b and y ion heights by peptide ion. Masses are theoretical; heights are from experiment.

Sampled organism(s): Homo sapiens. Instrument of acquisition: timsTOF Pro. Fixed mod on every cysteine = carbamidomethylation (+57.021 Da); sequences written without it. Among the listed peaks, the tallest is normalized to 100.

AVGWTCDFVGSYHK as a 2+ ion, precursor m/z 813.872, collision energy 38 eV
284.1717	80	y2+
414.2136	42	b4+
447.2350	58	y3+
515.2612	42	b5+
534.2671	22	y4+
591.2885	100	y5+
675.2919	55	b6+
690.3569	88	y6+
790.3188	21	b7+
837.4254	44	y7+
937.3873	43	b8+
952.4523	42	y8+
1036.4557	20	b9+
1112.4829	32	y9+
1213.5306	31	y10+
1456.6315	75	y12+

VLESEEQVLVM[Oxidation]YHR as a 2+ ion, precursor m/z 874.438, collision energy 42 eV
213.1598	19	b2+
312.1779	19	y2+
342.2024	25	b3+
429.2344	35	b4+
475.2412	44	y3+
558.2770	42	b5+
622.2766	100	y4+
687.3196	36	b6+
721.3450	30	y5+
815.3781	27	b7+
834.4291	37	y6+
914.4465	29	b8+
933.4975	34	y7+
1027.5306	19	b9+
1061.5560	17	y8+
1126.5990	4	b10+
1190.5986	12	y9+
1319.6412	4	y10+
1406.6732	10	y11+
1535.7158	19	y12+

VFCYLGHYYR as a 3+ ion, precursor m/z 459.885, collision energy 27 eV
319.6559	35	y4++
338.1823	47	y2+
404.7086	41	y6++
486.2403	40	y7++
501.2456	89	y3+
566.2557	37	y8++
638.3045	46	y4+
683.3221	27	b5+
695.3260	100	y5+
808.4100	82	y6+
971.4734	38	y7+
1131.5040	6	y8+

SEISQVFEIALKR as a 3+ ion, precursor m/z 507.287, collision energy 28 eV
217.0819	75	b2+
244.1712	79	y4++
303.2139	48	y2+
330.1660	37	b3+
365.2345	53	y6++
416.2980	41	y3+
438.7687	61	y7++
487.3351	100	y4+
488.3029	53	y8++
595.8482	72	y10++
600.4191	51	y5+
644.3250	32	b6+
652.3903	44	y11++
729.4617	59	y6+
876.5302	64	y7+
975.5986	54	y8+
1033.5200	9	b9+
1103.6571	30	y9+
1190.6892	30	y10+

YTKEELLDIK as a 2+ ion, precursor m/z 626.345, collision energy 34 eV
260.1969	36	y2+
375.2238	77	y3+
488.3079	61	y4+
522.2559	32	b4+
651.2985	53	b5+
730.4345	100	y6+
764.3825	86	b6+
859.4771	47	y7+
877.4666	58	b7+
987.5721	49	y8+
992.4935	15	b8+
1088.6198	55	y9+

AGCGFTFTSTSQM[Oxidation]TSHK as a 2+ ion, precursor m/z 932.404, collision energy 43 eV
289.0965	83	b3+
371.2037	24	y3+
472.2514	100	y4+
493.1864	74	b5+
594.2341	31	b6+
741.3025	37	b7+
747.3454	34	y6+
834.3774	53	y7+
1022.4572	23	y9+
1123.5048	24	y10+
1270.5732	87	y11+
1371.6208	30	y12+

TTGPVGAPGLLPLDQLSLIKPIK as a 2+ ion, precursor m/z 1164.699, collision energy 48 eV
357.2496	92	y3+
456.2453	76	b5+
485.3446	26	y4+
513.2667	38	b6+
584.3038	100	b7+
598.4286	28	y5+
711.5127	29	y6+
738.3781	56	b9+
798.5447	49	y7+
851.4622	37	b10+
964.5462	44	b11+
1174.6830	65	b13+
1364.8512	63	y12+

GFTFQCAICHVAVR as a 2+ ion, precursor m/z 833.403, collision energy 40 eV
205.0972	27	b2+
274.1874	19	y2+
306.1448	29	b3+
345.2245	23	y3+
444.2929	44	y4+
453.2133	5	b4+
581.2719	25	b5+
581.3518	37	y5+
741.3025	35	b6+
741.3824	100	y6+
812.3396	11	b7+
854.4665	22	y7+
925.4236	5	b8+
925.5037	70	y8+
1085.5343	24	y9+
1213.5929	11	y10+
1222.5132	11	b10+
1321.5817	32	b11+
1360.6613	6	y11+